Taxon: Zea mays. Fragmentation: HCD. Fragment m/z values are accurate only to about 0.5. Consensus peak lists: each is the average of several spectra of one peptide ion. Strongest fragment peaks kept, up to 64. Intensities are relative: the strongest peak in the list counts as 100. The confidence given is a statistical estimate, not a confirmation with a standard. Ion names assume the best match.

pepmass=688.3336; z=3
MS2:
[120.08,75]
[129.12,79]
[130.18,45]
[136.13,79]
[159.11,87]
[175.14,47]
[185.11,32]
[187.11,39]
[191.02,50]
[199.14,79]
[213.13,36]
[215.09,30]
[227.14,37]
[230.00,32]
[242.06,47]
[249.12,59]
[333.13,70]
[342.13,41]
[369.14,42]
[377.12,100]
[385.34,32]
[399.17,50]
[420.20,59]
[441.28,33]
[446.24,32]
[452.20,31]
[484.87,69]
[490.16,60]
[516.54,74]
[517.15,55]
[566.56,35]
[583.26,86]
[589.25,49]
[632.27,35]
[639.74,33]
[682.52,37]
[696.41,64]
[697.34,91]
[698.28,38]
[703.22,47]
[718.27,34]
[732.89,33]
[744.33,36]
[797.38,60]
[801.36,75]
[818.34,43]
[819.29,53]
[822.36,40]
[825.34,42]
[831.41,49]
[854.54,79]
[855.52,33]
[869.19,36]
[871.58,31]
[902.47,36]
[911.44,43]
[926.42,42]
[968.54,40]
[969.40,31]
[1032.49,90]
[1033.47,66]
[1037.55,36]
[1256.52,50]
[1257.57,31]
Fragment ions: b2 (129.12) | imm Y (136.13) | y1 (175.14) | b3 (242.06) | y3 (333.13) | y4 (420.20) | y5 (583.26) | precursor-H2O³⁺ (682.52) | y6 (696.41) | y12²⁺ (697.34) | y13²⁺ (732.89) | y14²⁺ (797.38) | b15²⁺ (822.36) | y7 (825.34) | y16²⁺ (911.44) | y8 (926.42) | y11 (1256.52) | y11 iso1 (1257.57)
Possible sequences:
#1 AGLIN[+0.9840]EAHGC[+57.0215]LTELYSTGR, probability 99%
Modified residues: deamidation on N5 and carbamidomethylation on C10; Chemical formula: C87H139N25O31S; Monoisotopic mass: 2061.9790 Da; Matched intensity: 31%; Cleavages seen: 13 of 18